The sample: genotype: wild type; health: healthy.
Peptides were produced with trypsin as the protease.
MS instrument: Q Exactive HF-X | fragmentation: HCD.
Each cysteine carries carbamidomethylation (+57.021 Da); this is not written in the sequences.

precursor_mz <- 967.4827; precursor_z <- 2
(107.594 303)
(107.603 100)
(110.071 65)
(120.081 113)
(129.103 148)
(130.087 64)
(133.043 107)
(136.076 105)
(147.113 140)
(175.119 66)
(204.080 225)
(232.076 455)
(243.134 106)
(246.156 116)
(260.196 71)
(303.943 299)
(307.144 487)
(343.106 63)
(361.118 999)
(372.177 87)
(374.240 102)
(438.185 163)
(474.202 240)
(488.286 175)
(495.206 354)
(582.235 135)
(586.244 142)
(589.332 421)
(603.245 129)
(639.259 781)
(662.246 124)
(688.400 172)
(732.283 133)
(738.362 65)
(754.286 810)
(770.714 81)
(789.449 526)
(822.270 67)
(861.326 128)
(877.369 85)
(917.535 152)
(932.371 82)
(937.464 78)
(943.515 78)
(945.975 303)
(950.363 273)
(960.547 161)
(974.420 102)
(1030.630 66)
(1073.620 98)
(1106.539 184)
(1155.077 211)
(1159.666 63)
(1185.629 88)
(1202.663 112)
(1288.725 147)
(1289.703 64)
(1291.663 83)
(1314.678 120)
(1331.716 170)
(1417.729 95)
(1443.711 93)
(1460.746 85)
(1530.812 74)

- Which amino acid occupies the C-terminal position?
  That is lysine (K).

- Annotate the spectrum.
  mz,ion
147.113,y1
260.196,y2
374.240,y3
488.286,y4
589.332,y5
688.400,y6
789.449,y7
960.547,y8
1073.620,y9
1202.663,y10
1331.716,y11
1460.746,y12
232.076,b2
361.118,b3
474.202,b4
603.245,b5
732.283,b6
861.326,b7
974.420,b8
129.103,y1-H2O
130.087,y1-NH3
943.515,y8-NH3
1314.678,y11-NH3
343.106,b3-H2O
133.043,a1
204.080,a2
243.134,EL internal
372.177,ELE internal

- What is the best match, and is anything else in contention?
  CAELEEELK(carb)TVTNNLK [0.90]